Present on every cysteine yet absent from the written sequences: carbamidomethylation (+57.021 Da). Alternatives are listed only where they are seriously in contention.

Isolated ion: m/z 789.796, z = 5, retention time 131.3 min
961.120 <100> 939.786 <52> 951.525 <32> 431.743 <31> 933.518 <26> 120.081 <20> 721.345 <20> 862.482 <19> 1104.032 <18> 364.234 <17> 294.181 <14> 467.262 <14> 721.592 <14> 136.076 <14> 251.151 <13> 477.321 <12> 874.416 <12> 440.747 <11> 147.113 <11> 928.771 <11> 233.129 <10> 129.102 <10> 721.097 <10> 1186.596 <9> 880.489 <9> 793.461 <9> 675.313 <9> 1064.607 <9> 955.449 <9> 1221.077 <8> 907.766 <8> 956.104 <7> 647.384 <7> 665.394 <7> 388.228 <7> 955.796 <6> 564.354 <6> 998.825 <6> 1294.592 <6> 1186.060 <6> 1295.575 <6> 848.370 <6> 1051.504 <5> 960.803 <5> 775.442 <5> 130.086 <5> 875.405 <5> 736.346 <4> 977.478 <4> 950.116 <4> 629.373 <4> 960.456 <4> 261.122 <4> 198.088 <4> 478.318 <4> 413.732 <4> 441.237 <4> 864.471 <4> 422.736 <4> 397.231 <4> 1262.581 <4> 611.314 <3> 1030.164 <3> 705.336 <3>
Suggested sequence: IHLISTQSAIPYALRVELEDW(+31.99)NGRTSTADYAM(+15.99)FK
Confidence in the match: 35%
Measured neutral mass: 3943.944 Da
Annotation: Imm-F = 120.081 | y1-H2O = 129.102 | y1-NH3 = 130.086 | Imm-Y = 136.076 | y1 = 147.113 | PY-CO internal = 233.129 | b2 = 251.151 | PY internal = 261.122 | y2 = 294.181 | b3 = 364.234 | b7-H2O++ = 388.228 | b7++ = 397.231 | b8-H2O++ = 431.743 | b8++ = 440.747 | b9-H2O++ = 467.262 | b4 = 477.321 | b5 = 564.354 | b6-H2O = 647.384 | b6 = 665.394 | y5 = 675.313 | b7-H2O = 775.442 | b7 = 793.461 | y14++ = 848.370 | b8-H2O = 862.482 | y22+++ = 874.416 | b8 = 880.489 | y23+++ = 928.771 | b9-H2O = 933.518 | b9 = 951.525 | y24+++ = 961.120 | y25+++ = 998.825 | y27+++ = 1051.504 | b10 = 1064.607

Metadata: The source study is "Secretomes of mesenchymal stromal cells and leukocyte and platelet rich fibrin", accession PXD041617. Sample organism: Homo sapiens. The sample: material: L-PRF conditioned medium; extract: conditioned medium, 3 kDa ultrafiltration. Cleaved with trypsin. Peptides were fragmented with HCD and the spectra were recorded on LTQ Orbitrap Elite.